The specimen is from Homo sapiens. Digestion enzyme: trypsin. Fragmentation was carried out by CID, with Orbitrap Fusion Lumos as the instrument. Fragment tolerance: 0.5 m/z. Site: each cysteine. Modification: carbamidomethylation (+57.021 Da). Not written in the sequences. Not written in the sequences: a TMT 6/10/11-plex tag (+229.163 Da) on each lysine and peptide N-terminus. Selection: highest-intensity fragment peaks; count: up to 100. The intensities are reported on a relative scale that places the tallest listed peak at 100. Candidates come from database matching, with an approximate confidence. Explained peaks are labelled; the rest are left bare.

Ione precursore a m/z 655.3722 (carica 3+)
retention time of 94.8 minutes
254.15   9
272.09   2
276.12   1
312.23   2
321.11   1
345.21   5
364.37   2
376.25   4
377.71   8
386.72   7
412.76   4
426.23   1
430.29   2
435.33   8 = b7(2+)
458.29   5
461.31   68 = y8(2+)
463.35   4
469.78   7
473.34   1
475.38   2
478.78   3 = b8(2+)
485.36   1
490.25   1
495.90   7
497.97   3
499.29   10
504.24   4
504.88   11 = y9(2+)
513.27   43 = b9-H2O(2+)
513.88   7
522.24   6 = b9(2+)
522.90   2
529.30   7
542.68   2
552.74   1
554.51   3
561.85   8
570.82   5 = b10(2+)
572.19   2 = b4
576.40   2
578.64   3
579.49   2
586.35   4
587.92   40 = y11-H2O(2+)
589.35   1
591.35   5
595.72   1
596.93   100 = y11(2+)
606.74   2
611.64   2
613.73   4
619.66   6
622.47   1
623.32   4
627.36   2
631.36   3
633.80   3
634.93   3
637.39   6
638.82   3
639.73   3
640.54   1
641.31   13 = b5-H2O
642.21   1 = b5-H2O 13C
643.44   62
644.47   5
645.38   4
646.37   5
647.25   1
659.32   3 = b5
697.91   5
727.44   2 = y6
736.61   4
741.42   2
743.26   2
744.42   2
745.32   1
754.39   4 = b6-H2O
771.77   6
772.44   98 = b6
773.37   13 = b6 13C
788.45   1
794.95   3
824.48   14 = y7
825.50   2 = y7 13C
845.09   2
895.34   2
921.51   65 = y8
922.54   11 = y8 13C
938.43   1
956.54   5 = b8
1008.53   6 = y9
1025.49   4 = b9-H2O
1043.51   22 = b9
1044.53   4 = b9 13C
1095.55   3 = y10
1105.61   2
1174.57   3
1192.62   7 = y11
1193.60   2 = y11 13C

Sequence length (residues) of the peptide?
Residue count: 17.

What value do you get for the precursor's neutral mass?
In daltons, 1963.095, from (m/z − 1.00728) × 3.

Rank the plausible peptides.
PASSSLPSSPPPQLLTR
Probability correct: 99%
Alternative assignments: none close

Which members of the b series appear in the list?
b4, b5, b6, b7, b8, b9 and b10.

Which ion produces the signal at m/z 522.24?
The identity of the m/z 522.24 peak is b9(2+): the first 9 residues (PASSSLPSS), charge 2+.

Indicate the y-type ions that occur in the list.
y6, y7, y8, y9, y10 and y11.

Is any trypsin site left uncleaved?
None.